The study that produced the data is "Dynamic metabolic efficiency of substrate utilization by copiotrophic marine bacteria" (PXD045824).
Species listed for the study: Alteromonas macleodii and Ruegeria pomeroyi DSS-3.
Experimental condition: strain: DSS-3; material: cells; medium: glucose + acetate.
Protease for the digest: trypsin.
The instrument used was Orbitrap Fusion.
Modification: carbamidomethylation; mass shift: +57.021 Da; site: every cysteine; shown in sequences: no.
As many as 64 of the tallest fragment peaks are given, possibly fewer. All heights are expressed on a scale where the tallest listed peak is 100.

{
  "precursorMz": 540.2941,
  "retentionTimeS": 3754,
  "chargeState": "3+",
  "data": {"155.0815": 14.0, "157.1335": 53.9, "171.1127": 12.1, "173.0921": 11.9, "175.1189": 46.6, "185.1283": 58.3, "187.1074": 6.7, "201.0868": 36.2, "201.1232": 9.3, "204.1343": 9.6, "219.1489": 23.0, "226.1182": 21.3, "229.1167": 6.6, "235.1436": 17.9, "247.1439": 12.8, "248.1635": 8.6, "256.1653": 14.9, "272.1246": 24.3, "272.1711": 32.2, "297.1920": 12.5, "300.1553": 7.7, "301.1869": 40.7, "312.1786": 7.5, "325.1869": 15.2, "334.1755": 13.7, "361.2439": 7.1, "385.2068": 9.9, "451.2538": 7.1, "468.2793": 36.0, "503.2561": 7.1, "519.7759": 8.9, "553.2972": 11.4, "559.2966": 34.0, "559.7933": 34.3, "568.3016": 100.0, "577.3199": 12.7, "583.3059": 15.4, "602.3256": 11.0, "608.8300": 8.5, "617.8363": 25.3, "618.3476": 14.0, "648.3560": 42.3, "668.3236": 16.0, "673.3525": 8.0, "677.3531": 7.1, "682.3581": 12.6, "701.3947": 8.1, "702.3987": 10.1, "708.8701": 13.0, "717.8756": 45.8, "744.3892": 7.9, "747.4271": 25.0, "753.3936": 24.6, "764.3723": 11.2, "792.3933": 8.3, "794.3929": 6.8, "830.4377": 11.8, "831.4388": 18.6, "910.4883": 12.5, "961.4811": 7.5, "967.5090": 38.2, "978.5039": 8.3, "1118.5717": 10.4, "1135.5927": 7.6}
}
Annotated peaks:
  175.1189 y1
  468.2793 y3
  583.3059 y4
  910.4883 y7
  519.7759 y9 2+
  1135.5927 y10
  568.3016 y10 2+
  617.8363 y11 2+
  682.3581 y12 2+
  717.8756 y13 2+
  753.3936 y14 2+
  185.1283 b2
  256.1653 b3
  385.2068 b4
  451.2538 y3-NH3
  794.3929 y6-NH3
  1118.5717 y10-NH3
  559.2966 y10-H2O 2+
  559.7933 y10-NH3 2+
  608.8300 y11-H2O 2+
  673.3525 y12-H2O 2+
  708.8701 y13-H2O 2+
  744.3892 y14-H2O 2+
  157.1335 a2
  155.0815 int. PG
  173.0921 int. AE-CO
  201.0868 int. AE
  201.1232 int. EV-CO
  226.1182 int. PGA
  229.1167 int. EV
  272.1246 int. AAE
  300.1553 int. AEV
  325.1869 int. VPGA
  553.2972 int. PGAVLD
Rank 1: LAAEVPGAVLDDHRR
Confidence in the match: 99%
Next best: nothing close
Mods: none
Elemental formula: C69H115N23O22
Share of listed intensity explained: 62%
Backbone bonds with an ion: 10 of 14
Organism: Ruegeria pomeroyi
Neutral mass: 1617.860 Da
Order not shown by the fragments: G7-A8, V9-D11, H13-R14
Another precursor seems to contribute: IGYVASEITK, 2+, precursor 540.80. Ions: b2 171.1127, b3 334.1755, y3 361.2439, y5 577.3199, y6 648.3560, y7 747.4271, y9 967.5090